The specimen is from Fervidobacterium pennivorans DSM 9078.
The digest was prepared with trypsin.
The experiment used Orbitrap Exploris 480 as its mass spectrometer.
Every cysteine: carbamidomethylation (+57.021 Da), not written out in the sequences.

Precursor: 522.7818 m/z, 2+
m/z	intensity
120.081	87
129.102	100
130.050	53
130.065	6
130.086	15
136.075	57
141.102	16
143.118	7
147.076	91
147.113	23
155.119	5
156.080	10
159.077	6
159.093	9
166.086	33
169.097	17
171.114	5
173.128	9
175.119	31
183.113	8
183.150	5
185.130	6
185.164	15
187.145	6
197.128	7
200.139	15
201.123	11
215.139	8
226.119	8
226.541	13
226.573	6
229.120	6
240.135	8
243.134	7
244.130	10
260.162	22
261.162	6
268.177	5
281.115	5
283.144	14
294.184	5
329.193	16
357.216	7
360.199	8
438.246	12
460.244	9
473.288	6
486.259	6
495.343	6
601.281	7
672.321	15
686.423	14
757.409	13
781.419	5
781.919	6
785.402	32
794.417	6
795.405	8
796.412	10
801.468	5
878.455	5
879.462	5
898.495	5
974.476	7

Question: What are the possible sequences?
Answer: KDLEDAIIQ
ID confidence: 0.99
Alternative assignments: nothing close

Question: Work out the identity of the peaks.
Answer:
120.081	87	?
129.102	100	?
130.050	53	y1-NH3
130.065	6	?
130.086	15	?
136.075	57	?
141.102	16	?
143.118	7	?
147.076	91	y1
147.113	23	?
155.119	5	?
156.080	10	?
159.077	6	?
159.093	9	?
166.086	33	?
169.097	17	?
171.114	5	?
173.128	9	?
175.119	31	?
183.113	8	?
183.150	5	?
185.130	6	?
185.164	15	?
187.145	6	?
197.128	7	?
200.139	15	?
201.123	11	?
215.139	8	?
226.119	8	b2-H2O
226.541	13	?
226.573	6	?
229.120	6	?
240.135	8	?
243.134	7	y2-NH3
244.130	10	b2
260.162	22	y2
261.162	6	?
268.177	5	?
281.115	5	?
283.144	14	?
294.184	5	?
329.193	16	?
357.216	7	b3
360.199	8	?
438.246	12	?
460.244	9	?
473.288	6	?
486.259	6	b4
495.343	6	?
601.281	7	b5
672.321	15	b6
686.423	14	?
757.409	13	a7
781.419	5	?
781.919	6	?
785.402	32	b7
794.417	6	?
795.405	8	?
796.412	10	?
801.468	5	?
878.455	5	?
879.462	5	?
898.495	5	b8
974.476	7	?

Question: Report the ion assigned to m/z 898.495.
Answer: The signal at m/z 898.495 corresponds to b8, namely the first 8 residues (KDLEDAII), charge 1+.

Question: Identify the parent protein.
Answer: Uncharacterized protein (Ferpe_0595, H9UB32), residues 39 to 47.

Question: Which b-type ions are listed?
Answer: b2, b3, b4, b5, b6, b7 and b8.

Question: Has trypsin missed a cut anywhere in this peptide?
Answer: The missed-cleavage count is 1, with no cut after K1.